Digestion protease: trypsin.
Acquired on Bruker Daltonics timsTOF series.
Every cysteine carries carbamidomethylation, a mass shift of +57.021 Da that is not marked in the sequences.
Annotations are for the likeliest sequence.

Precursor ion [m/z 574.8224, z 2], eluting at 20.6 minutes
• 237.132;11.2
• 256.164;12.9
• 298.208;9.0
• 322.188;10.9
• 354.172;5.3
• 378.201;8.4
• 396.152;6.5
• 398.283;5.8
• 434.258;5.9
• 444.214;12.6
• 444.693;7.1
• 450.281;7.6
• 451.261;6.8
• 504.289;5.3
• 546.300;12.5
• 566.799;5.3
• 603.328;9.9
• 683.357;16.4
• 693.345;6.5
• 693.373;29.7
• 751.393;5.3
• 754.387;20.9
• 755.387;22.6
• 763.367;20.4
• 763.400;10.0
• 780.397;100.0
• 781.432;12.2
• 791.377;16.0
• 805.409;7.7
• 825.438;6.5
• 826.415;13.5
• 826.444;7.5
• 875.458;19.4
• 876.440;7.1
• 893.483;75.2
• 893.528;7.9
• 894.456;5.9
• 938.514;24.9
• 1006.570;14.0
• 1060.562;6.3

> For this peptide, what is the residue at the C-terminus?
Arginine, R.

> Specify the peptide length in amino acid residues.
Number of residues: 10.

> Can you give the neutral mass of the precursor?
It comes to 1147.630 Da, via (m/z − 1.00728) × 2.

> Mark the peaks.
322.188 -> y2, 450.281 -> y3, 693.373 -> y5, 780.397 -> y6, 893.483 -> y7, 1006.570 -> y8, 256.164 -> b3, 763.367 -> y6-NH3, 875.458 -> y7-H2O, 1060.562 -> y9-NH3

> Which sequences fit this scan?
AAILSNEKFR (prob. 99%)

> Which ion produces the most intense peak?
Ion: y6. m/z: 780.397. Corresponds to the last 6 residues (SNEKFR), charge 1+.

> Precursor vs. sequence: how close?
With a calculated m/z of 574.8248, the error comes to -4.1 ppm.

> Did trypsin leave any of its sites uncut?
n = 1; after K8.